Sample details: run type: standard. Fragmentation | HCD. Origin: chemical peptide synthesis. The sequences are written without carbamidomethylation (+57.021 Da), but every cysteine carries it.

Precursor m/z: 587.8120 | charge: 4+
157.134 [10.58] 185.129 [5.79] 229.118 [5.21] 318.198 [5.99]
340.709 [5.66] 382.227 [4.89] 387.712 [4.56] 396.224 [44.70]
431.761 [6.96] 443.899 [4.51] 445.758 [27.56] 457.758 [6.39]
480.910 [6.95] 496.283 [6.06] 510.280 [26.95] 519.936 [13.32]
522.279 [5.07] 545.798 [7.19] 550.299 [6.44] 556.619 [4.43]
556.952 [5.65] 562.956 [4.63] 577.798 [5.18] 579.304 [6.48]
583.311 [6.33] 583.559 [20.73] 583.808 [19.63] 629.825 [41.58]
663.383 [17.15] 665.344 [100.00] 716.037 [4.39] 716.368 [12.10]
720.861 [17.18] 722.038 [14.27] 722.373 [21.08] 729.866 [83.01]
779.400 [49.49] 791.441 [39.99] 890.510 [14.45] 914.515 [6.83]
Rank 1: AIEHVLQVEASQEPSHVFSLK
Certainty: 0.90
Mods: none
Chemical formula: C105H166N28O33
Calculated monoisotopic mass: 2347.2172 Da
Error: +0.7 ppm
Share of listed intensity explained: 89%
Bond coverage: 9 of 20
Neutral mass: 2347.219 Da
Order not shown by the fragments: A1-I2, E3-V5, S11-Q12, P14-K21
Annotation:
157.134 [10.58](a2) 185.129 [5.79](b2) 229.118 [5.21](int VE) 318.198 [5.99](?)
340.709 [5.66](?) 382.227 [4.89](?) 387.712 [4.56](b7-NH3++) 396.224 [44.70](b7++)
431.761 [6.96](?) 443.899 [4.51](y12+++) 445.758 [27.56](b8++) 457.758 [6.39](y8++)
480.910 [6.95](?) 496.283 [6.06](?) 510.280 [26.95](b9++) 519.936 [13.32](y14+++)
522.279 [5.07](y9++) 545.798 [7.19](b10++) 550.299 [6.44](b5) 556.619 [4.43](?)
556.952 [5.65](?) 562.956 [4.63](?) 577.798 [5.18](y10-NH3++) 579.304 [6.48](?)
583.311 [6.33](parent-H2O++++) 583.559 [20.73](parent-NH3++++) 583.808 [19.63](parent-NH3++++ isotope) 629.825 [41.58](y11++)
663.383 [17.15](b6) 665.344 [100.00](y12++) 716.037 [4.39](?) 716.368 [12.10](?)
720.861 [17.18](y13-H2O++) 722.038 [14.27](y19+++) 722.373 [21.08](y19+++ isotope) 729.866 [83.01](y13++)
779.400 [49.49](y14++) 791.441 [39.99](b7) 890.510 [14.45](b8) 914.515 [6.83](y8)